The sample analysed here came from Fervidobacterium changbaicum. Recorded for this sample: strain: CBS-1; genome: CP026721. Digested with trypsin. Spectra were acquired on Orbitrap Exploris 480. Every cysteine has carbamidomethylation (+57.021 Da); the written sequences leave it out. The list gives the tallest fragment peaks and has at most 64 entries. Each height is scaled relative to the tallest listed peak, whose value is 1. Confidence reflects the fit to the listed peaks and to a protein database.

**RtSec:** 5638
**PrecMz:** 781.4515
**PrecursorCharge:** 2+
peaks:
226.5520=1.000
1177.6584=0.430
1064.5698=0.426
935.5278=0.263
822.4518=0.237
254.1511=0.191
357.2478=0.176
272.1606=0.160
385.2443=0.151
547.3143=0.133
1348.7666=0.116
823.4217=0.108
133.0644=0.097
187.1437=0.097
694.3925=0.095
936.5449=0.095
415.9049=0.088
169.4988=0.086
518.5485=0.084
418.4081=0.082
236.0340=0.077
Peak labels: 1177.6584: y10, 1064.5698: y9, 935.5278: y8, 822.4518: y7, 254.1511: b3-18, 357.2478: a4, 272.1606: b3, 385.2443: b4, 547.3143: y5, 187.1437: a2, 694.3925: y6
Top hit: LTGIIEIQFGTTIR
Confidence: 0.50
Could also be: LTGIIEIQFGTTLR, probability 0.50
Leucine and isoleucine cannot be told apart here.
Measured neutral mass: 1560.888 Da